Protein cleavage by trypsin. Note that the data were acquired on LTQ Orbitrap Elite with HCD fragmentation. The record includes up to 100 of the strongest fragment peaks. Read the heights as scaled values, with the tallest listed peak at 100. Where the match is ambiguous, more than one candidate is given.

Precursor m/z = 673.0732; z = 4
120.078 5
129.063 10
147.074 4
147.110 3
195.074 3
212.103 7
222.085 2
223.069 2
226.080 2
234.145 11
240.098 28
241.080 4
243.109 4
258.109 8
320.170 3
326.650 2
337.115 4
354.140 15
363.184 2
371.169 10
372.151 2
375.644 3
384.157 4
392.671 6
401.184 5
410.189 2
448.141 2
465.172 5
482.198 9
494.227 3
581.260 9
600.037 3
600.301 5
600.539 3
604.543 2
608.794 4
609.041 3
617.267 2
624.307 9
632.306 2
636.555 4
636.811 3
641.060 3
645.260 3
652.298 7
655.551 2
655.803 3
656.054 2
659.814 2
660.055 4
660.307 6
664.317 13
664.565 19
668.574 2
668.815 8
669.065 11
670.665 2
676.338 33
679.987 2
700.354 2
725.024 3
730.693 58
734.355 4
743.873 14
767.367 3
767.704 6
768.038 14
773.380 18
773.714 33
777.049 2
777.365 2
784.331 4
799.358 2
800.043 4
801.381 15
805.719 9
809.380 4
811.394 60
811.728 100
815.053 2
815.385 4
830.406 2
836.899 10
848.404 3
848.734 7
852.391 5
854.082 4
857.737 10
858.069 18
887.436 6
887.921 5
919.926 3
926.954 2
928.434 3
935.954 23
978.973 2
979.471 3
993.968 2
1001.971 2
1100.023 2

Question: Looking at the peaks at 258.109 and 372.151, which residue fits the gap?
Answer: It works out to 114.042, which fits asparagine (N) (residue mass 114.043).

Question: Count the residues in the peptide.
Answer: It has 23 residues.

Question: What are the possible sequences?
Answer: EQNQYRPTADSFRPLSFASMESK
Confidence in the match: 99%

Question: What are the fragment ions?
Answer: 147.110 is y1, 234.145 is y2, 363.184 is y3, 494.227 is y4, 581.260 is y5, 652.298 is y6, 326.650 is y6++, 799.358 is y7, 700.354 is y12++, 743.873 is y13++, 801.381 is y14++, 836.899 is y15++, 887.436 is y16++, 935.954 is y17++, 624.307 is y17+++, 676.338 is y18+++, 730.693 is y19+++, 773.380 is y20+++, 811.394 is y21+++, 608.794 is y21++++, 854.082 is y22+++, 258.109 is b2, 372.151 is b3, 410.189 is b6++, 679.987 is b17+++, 848.404 is b22+++, 926.954 is y17-H2O++, 240.098 is b2-H2O, 241.080 is b2-NH3, 354.140 is b3-H2O, 482.198 is b4-H2O, 645.260 is b5-H2O, 401.184 is b6-H2O++, 668.574 is precursor-H2O++++, 668.815 is precursor-NH3++++, 243.109 is QN internal, 320.170 is YR internal, 371.169 is QNQ internal, 120.078 is immonium F, 609.041 is y21++++ isotope, 669.065 is precursor-NH3++++ isotope, 773.714 is y20+++ isotope, 811.728 is y21+++ isotope, 848.734 is b22+++ isotope